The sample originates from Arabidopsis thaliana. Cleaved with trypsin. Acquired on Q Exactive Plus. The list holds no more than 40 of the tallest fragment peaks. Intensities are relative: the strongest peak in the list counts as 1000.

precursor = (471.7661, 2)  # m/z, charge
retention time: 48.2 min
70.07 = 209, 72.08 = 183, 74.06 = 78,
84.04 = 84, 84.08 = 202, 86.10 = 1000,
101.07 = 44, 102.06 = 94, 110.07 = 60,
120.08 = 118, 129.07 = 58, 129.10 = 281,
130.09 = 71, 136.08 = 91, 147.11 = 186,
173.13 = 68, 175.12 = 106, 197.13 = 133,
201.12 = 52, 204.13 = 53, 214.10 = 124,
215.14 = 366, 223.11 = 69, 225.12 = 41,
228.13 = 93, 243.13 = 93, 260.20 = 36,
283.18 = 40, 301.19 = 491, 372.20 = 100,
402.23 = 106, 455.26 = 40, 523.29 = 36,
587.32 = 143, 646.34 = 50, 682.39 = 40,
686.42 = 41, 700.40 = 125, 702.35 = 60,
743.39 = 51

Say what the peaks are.
| m/z | ion |
|---|---|
| 147.11 | y1 |
| 204.13 | y2 |
| 301.19 | y3 |
| 402.23 | y4 |
| 587.32 | y6 |
| 700.40 | y7 |
| 243.13 | b2 |
| 129.10 | y1-H2O |
| 130.09 | y1-NH3 |
| 283.18 | y3-H2O |
| 455.26 | y5-H2O |
| 228.13 | y5-H2O++ |
| 682.39 | y7-H2O |
| 225.12 | b2-H2O |
| 523.29 | b5-H2O |
| 102.06 | a1 |
| 215.14 | a2 |
| 70.07 | P immonium |
| 74.06 | T immonium |
| 84.04 | E-H2O immonium |
| 84.08 | K-NH3 immonium |
| 86.10 | L/I immonium |

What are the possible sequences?
* EILNATPGK, 99%

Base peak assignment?
m/z 86.10 is L/I immonium: the immonium ion of leucine or isoleucine.

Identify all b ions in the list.
b2.

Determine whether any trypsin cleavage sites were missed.
Missed cleavages: none.